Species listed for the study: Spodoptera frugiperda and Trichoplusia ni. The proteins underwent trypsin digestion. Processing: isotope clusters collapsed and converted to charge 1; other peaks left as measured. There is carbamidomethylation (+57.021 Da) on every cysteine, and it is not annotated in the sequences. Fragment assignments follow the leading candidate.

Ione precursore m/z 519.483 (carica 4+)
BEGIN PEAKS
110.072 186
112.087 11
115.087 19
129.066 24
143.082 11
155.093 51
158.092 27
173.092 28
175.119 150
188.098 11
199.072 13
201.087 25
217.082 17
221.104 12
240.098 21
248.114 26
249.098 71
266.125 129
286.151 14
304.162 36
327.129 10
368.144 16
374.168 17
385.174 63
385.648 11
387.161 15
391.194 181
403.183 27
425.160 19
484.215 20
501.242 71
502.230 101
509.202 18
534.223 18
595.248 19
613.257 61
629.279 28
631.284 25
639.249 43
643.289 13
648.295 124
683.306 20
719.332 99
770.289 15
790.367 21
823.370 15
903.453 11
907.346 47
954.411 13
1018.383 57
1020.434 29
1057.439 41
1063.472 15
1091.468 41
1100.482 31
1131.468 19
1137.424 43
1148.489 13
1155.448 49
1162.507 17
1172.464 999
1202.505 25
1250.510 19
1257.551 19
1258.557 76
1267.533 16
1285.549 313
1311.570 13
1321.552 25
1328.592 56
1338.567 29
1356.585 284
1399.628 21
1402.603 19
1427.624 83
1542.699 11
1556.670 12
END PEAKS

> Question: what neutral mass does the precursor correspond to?
A neutral mass of 2073.903 Da follows from (m/z − 1.00728) × 4.

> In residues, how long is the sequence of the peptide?
Residue count: 17.

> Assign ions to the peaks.
110.072 = H immonium, 112.087 = R-NH3 immonium, 115.087 = AA-CO internal, 143.082 = AA internal, 158.092 = y1-NH3, 173.092 = AE-CO internal, 175.119 = y1, 199.072 = SE-H2O internal, 201.087 = AE internal, 217.082 = SE internal, 248.114 = b2-H2O, 249.098 = b2-NH3, 266.125 = b2, 286.151 = y2-H2O, 304.162 = y2, 374.168 = y3-NH3, 385.174 = b3-H2O, 387.161 = DRD internal, 391.194 = y3, 403.183 = b3, 501.242 = y4-H2O, 502.230 = y4-NH3, 534.223 = b4, 648.295 = y5, 719.332 = y6, 790.367 = y7, 903.453 = y8, 1057.439 = b8, 1155.448 = b9-NH3, 1172.464 = b9, 1257.551 = a10, 1267.533 = b10-H2O, 1285.549 = b10, 1328.592 = a11, 1338.567 = b11-H2O, 1356.585 = b11, 1399.628 = a12, 1427.624 = b12, 1556.670 = b13

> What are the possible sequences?
HQHMHDRDDLAAEQSER (0.99)

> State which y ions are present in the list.
y1, y2, y3, y5, y6, y7 and y8.